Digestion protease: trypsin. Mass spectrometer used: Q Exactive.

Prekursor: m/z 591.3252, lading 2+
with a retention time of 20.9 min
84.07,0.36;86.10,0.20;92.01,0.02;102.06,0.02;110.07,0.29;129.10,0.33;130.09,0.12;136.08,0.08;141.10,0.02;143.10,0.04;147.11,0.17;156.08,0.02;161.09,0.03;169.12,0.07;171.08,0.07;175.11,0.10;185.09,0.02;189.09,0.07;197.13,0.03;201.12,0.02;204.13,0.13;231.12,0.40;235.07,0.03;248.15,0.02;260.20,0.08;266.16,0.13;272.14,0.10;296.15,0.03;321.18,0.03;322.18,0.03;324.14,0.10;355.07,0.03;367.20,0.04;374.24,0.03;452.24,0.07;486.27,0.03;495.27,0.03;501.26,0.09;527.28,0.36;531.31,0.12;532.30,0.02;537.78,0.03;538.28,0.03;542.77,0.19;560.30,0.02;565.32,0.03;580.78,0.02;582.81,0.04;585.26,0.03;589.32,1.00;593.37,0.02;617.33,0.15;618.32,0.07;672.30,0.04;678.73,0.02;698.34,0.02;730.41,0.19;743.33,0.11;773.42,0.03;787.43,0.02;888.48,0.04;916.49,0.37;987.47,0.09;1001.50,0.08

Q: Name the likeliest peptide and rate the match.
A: KHWIGGENIK
Confidence in the match: 0.99

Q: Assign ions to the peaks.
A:
m/z 147.11: y1
m/z 260.20: y2
m/z 374.24: y3
m/z 560.30: y5
m/z 617.33: y6
m/z 730.41: y7
m/z 916.49: y8
m/z 527.28: y9^2+
m/z 266.16: b2
m/z 452.24: b3
m/z 565.32: b4
m/z 129.10: y1-H2O
m/z 130.09: y1-NH3
m/z 272.14: y5-NH3^2+
m/z 248.15: b2-H2O
m/z 582.81: parent-NH3^2+
m/z 86.10: imm. L/I
m/z 102.06: imm. E
m/z 110.07: imm. H

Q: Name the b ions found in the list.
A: b2, b3 and b4.

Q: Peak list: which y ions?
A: y1, y2, y3, y5, y6, y7, y8 and y9.